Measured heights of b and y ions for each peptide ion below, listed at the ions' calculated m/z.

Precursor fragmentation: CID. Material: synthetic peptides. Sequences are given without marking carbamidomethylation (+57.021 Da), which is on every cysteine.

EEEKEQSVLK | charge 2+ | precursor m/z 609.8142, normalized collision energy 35
1072.516: 286 b9
960.536: 428 y8
959.432: 143 b8
831.493: 428 y7
703.398: 1000 y6
574.356: 428 y5
545.293: 286 y9++
536.761: 286 b9++
480.772: 1000 y8++
446.297: 286 y4
416.250: 286 y7++
260.197: 286 y2

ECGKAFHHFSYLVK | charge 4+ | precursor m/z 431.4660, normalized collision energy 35
893.488: 80 y7
830.361: 40 b7
756.429: 60 y6
739.338: 490 b12++
717.388: 30 y12++
693.302: 20 b6
682.796: 210 b11++
624.830: 120 y10++
609.361: 200 y5
601.264: 220 b10++
589.311: 1000 y9++
557.748: 150 b9++
546.234: 250 b5
531.938: 100 y13+++
526.250: 570 b13+++
522.329: 580 y4
515.777: 690 y8++
493.228: 90 b12+++
484.214: 550 b8++
478.594: 50 y12+++
475.197: 520 b4
459.587: 40 y11+++
455.533: 50 b11+++
447.248: 100 y7++
416.889: 170 y10+++
415.684: 200 b7++
401.178: 540 b10+++
393.210: 300 y9+++
378.718: 240 y6++
372.168: 90 b9+++
359.265: 310 y3
347.102: 30 b3
344.187: 140 y8+++
323.145: 70 b8+++
305.184: 50 y5++
298.501: 40 y7+++
290.081: 10 b2
277.459: 50 b7+++
273.621: 40 b5++
261.668: 100 y4++
246.181: 130 y2
238.102: 30 b4++
180.136: 30 y3++
147.113: 170 y1

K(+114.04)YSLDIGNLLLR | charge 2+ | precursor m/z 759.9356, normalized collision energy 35
1344.752: 80 b11
1276.726: 70 y11
1231.668: 60 b10
1118.584: 80 b9
1113.663: 1000 y10
1026.631: 310 y9
1005.500: 40 b8
913.547: 440 y8
891.457: 50 b7
834.436: 280 b6
798.520: 410 y7
721.352: 220 b5
685.436: 650 y6
672.880: 10 b11++
628.414: 110 y5
616.338: 10 b10++
606.325: 170 b4
559.796: 10 b9++
514.371: 90 y4
493.241: 150 b3
457.277: 20 y8++
406.208: 300 b2
401.287: 110 y3
343.221: 20 y6++
288.203: 60 y2

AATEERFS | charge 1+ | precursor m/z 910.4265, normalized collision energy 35
839.389: 40 y7
805.384: 670 b7
768.352: 90 y6
667.305: 30 y5
658.315: 1000 b6
538.262: 900 y4
502.214: 70 b5
409.219: 320 y3
373.172: 20 b4